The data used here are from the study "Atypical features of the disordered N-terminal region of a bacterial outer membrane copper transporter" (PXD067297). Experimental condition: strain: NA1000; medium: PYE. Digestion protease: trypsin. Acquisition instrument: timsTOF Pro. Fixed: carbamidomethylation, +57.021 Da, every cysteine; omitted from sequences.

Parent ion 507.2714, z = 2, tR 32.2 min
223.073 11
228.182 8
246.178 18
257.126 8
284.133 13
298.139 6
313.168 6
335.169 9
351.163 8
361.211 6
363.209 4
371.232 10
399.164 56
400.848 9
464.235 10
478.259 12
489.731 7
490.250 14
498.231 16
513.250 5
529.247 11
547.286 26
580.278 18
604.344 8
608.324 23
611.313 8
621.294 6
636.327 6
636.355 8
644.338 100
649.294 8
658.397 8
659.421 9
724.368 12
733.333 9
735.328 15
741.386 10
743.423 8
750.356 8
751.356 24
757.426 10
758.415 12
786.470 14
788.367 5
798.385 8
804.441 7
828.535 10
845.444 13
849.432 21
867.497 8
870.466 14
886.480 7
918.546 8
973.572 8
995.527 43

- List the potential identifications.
  - QQLPWDVK, confident, 99%

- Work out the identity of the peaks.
  246.178 [y2], 257.126 [b2], 361.211 [y3], 399.164 [internal-PWD], 498.231 [internal-PWDV], 547.286 [y4], 644.338 [y5], 750.356 [b6-H2O], 757.426 [y6], 849.432 [b7-H2O]

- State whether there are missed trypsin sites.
  Count: 0.

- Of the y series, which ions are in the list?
  y2, y3, y4, y5 and y6.